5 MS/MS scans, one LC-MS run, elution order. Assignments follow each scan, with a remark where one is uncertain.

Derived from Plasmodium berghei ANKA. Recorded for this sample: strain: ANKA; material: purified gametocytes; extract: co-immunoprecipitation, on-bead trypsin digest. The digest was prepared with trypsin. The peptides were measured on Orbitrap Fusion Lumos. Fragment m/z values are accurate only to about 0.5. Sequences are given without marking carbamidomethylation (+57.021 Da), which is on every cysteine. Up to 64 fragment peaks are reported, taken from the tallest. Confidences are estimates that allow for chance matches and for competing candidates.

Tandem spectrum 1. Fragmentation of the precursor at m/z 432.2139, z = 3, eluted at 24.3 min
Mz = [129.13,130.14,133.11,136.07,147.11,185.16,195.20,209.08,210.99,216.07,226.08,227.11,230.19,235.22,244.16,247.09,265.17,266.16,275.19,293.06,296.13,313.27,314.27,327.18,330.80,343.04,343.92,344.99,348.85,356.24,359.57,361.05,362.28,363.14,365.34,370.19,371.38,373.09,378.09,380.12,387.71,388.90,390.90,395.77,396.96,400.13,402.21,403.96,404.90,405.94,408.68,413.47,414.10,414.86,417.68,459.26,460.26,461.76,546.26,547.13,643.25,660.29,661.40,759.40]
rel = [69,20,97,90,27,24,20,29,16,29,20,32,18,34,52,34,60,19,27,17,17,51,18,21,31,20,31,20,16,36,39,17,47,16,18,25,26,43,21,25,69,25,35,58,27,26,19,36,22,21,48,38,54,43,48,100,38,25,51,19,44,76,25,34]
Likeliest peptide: DQEYVNSPSKK
Confidence in the match: 99%
Runners-up: none in contention
Mass error: -0.2 ppm
Matched intensity: 35%
Fragment matches: 147.11: y1, 275.19: y2, 362.28: y3, 459.26: y4, 230.19: y4^2, 546.26: y5, 660.29: y6, 330.80: y6^2, 759.40: y7, 380.12: y7^2, 461.76: y8^2, 244.16: b2, 373.09: b3, 226.08: b2-H2O, 216.07: a2, 136.07: immonium Y, 363.14: y3 13C, 460.26: y4 13C, 547.13: y5 13C, 661.40: y6 13C

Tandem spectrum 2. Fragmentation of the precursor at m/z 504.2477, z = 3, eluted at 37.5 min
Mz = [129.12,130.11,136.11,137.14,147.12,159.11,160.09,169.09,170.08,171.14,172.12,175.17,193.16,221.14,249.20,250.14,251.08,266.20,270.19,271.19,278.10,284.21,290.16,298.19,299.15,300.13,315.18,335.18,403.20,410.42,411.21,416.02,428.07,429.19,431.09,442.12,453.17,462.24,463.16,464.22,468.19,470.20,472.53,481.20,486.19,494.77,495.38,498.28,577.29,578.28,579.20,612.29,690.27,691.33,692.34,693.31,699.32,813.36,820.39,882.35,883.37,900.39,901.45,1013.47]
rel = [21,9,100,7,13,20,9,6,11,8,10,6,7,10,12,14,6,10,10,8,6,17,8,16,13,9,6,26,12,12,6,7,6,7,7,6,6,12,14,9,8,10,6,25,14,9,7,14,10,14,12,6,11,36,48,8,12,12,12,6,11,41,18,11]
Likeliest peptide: YGNYISNSNTLHK
Confidence in the match: 99%
Runners-up: none in contention
Mass error: +0.0 ppm
Matched intensity: 39%
Fragment matches: 147.12: y1, 284.21: y2, 612.29: y5, 699.32: y6, 813.36: y7, 900.39: y8, 431.09: y11^3, 221.14: b2, 335.18: b3, 129.12: y1-H2O, 193.16: a2, 470.20: a4, 481.20: b4-NH3 or y4-NH3, 1013.47: b9 or y9, 136.11: immonium Y, 901.45: y8 13C

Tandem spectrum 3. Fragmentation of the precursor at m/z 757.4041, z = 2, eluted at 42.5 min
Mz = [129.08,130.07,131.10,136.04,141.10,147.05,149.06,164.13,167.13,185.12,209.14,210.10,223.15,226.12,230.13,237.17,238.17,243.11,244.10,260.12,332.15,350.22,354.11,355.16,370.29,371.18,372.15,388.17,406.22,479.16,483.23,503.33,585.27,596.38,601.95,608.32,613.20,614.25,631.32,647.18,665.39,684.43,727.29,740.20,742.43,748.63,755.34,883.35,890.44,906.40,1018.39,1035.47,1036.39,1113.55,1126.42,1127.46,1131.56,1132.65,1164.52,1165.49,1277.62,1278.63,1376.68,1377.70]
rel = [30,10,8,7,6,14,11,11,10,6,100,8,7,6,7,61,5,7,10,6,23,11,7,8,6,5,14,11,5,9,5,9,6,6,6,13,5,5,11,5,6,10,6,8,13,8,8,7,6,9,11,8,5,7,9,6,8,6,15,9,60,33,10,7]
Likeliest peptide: HVLEEFQQDKLK
Confidence in the match: 99%
Runners-up: none in contention
Mass error: +0.0 ppm
Matched intensity: 70%
Fragment matches: 147.05: y1, 260.12: y2, 388.17: y3, 503.33: y4, 631.32: y5, 906.40: y7, 1035.47: y8, 1164.52: y9, 1277.62: y10, 1376.68: y11, 237.17: b2, 350.22: b3, 479.16: b4, 608.32: b5, 755.34: b6, 883.35: b7, 1126.42: b9, 684.43: b11^2, 129.08: y1-H2O, 243.11: y2-NH3, 370.29: y3-H2O, 742.43: y6-NH3, 1018.39: y8-NH3, 332.15: b3-H2O, 209.14: a2, 727.29: a6, 748.63: parent-H2O^2, 1036.39: y8 13C, 1127.46: b9 13C, 1165.49: y9 13C, 1278.63: y10 13C, 1377.70: y11 13C

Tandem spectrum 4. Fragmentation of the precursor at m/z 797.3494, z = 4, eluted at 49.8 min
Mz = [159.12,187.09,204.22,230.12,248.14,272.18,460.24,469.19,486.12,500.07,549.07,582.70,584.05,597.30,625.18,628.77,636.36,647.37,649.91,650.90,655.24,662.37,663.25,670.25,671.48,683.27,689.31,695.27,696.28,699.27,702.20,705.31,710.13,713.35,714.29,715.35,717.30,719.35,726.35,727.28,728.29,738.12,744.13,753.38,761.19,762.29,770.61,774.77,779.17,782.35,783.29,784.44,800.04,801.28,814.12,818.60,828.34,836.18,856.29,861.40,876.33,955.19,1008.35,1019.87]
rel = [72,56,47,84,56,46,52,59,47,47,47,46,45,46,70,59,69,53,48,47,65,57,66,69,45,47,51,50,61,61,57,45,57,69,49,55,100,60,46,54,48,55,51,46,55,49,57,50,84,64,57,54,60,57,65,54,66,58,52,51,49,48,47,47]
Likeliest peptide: unidentified

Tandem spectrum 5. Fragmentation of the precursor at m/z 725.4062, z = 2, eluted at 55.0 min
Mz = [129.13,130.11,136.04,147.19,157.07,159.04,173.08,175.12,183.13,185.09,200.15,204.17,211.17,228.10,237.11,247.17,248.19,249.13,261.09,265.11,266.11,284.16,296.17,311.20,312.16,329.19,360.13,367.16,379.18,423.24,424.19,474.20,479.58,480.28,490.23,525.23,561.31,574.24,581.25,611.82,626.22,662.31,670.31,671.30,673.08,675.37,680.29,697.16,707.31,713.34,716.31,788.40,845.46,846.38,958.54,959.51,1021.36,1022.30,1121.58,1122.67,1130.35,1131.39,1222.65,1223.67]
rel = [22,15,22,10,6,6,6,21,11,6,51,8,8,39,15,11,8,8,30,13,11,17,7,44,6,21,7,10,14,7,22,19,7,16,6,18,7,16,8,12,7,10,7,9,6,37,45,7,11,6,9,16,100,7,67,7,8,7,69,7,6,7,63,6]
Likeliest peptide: NLTYLGITGVKDR
Confidence in the match: 99%
Runners-up: none in contention
Mass error: -0.6 ppm
Matched intensity: 62%
Fragment matches: 175.12: y1, 574.24: y5, 675.37: y6, 788.40: y7, 845.46: y8, 423.24: y8^2, 958.54: y9, 480.28: y9^2, 1121.58: y10, 561.31: y10^2, 1222.65: y11, 611.82: y11^2, 228.10: b2, 329.19: b3, 662.31: b6, 157.07: y1-H2O, 211.17: b2-NH3, 311.20: b3-H2O, 474.20: b4-H2O, 200.15: a2, 716.31: parent-H2O^2, 136.04: immonium Y, 846.38: y8 13C, 959.51: y9 13C, 1122.67: y10 13C, 1223.67: y11 13C